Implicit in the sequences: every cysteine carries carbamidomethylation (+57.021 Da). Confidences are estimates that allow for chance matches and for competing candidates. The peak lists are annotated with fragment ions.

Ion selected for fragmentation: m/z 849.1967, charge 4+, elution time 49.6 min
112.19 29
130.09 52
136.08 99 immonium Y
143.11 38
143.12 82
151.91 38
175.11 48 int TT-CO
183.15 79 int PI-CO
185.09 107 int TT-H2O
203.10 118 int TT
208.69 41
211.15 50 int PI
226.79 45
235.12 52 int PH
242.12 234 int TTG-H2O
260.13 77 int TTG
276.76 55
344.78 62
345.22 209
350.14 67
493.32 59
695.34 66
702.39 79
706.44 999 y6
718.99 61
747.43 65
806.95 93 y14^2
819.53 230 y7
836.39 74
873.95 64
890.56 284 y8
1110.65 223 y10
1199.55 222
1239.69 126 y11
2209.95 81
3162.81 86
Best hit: (ac)-RTTGIVMDSGDGVTHIVPIYEGYALPHAILR (prob. 60%); or something else (prob. 40%)
Measured neutral mass: 3392.758 Da

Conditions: The sample originates from Homo sapiens. Which fragmentation method? HCD.